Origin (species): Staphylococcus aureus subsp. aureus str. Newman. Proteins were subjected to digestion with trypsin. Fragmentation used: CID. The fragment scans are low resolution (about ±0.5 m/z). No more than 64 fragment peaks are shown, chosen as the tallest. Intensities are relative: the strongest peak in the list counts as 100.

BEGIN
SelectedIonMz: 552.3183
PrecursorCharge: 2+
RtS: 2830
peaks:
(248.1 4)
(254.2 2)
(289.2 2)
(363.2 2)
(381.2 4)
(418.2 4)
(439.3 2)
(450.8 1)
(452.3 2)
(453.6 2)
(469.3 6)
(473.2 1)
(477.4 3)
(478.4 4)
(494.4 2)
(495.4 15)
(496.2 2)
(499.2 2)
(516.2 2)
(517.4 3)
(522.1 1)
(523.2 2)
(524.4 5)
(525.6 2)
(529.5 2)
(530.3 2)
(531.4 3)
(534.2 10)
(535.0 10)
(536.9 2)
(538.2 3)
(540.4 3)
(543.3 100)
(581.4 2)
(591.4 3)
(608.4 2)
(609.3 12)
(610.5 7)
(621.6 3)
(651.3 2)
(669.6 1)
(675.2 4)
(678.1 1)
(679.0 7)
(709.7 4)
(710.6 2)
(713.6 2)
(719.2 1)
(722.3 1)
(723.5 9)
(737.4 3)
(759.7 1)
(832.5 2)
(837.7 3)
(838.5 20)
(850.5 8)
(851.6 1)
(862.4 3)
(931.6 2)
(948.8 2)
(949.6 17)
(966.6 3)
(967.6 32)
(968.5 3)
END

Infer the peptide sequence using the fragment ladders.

The precursor sits at m/z 552.3183 with charge 2+, so the neutral mass is 1102.622 Da.

y fragments, read from the C-terminus, starting with one water and one proton (19.018):
y(n) 254.2: +235.2 = a stretch that the mass alone does not identify
y(n) 495.4: +241.2 = maybe K/Q + L/I; order not shown
y(n) 723.5: +228.1 = maybe D + L/I, or E + V, or M + P, or N + N; order not shown
y(n) 838.5: +115.0 = D
y(n) 967.6: +129.1 = E
What is left from the last y ion to MH+: 136.0 = a stretch that the mass alone does not identify

b ions, from the N-terminus, starting at a proton (1.007):
b(n) 381.2: +380.2 = a stretch that the mass alone does not identify
b(n) 494.4: +113.2 = L/I
b(n) 609.3: +114.9 = D
b(n) 737.4: +128.1 = K/Q
b(n) 850.5: +113.1 = L/I
b(n) 949.6: +99.1 = V
Step from the last b ion to MH+ less water: 136.0 = a stretch that the mass alone does not identify

What the steps support is {136.0}EDLD(K/Q)LV{136.0}; they leave the rest open. L = Leu or Ile.

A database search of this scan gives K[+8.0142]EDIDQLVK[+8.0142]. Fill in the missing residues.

136.0 = K[+8.0142] (calculated 136.109)
136.0 = K[+8.0142] (calculated 136.109)
Peptide mass: 1102.620 Da (calculated).

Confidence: 0.99
Ion assignments:
m/z 248.1: b_2-H2O
m/z 254.2: y_2
m/z 381.2: b_3
m/z 478.4: y_4-NH3
m/z 494.4: b_4
m/z 495.4: y_4
m/z 496.2: y_4 isotope
m/z 543.3: precursor-H2O++
m/z 591.4: b_5-H2O
m/z 609.3: b_5
m/z 723.5: y_6
m/z 737.4: b_6
m/z 832.5: b_7-H2O
m/z 838.5: y_7
m/z 850.5: b_7
m/z 851.6: b_7 isotope
m/z 931.6: b_8-H2O
m/z 949.6: b_8
m/z 967.6: y_8
m/z 968.5: y_8 isotope